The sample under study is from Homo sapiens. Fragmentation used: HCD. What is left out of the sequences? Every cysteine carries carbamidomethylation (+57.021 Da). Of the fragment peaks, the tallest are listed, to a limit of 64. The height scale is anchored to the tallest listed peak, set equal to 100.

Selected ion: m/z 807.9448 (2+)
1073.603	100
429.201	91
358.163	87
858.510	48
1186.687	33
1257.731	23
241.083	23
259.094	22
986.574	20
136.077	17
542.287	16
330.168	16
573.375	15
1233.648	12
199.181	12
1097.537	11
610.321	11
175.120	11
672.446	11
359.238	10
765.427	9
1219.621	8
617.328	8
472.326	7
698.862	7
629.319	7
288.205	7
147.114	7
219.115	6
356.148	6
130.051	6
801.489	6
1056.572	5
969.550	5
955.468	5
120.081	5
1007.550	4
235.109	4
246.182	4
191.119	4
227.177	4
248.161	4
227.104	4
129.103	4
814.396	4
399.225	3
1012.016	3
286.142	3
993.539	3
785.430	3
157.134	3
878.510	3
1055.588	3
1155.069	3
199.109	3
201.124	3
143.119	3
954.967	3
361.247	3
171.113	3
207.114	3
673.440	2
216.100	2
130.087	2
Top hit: (+42.01)-SEVAISQGEVTLALR [very high]
Chemical formula: C69H119N19O25
Error: +7.8 ppm
Share of listed intensity explained: 75%
Cleavages seen: 14 of 14
Organism: Homo sapiens
Stretches of unproven order: none
Ion assignments:
130.051 b1
143.119 internal VA-CO
171.113 internal VA
175.120 y1
201.124 internal IS
216.100 internal SQ
241.083 b2-H2O
259.094 b2
286.142 internal GEV
288.205 y2
330.168 a3
358.163 b3
359.238 y3
429.201 b4
472.326 y4
542.287 b5
573.375 y5
629.319 b6
672.446 y6
801.489 y7
814.396 b8
858.510 y8
969.550 y9-NH3
986.574 y9
1055.588 y10-H2O
1056.572 y10-NH3
1073.603 y10
1186.687 y11
1257.731 y12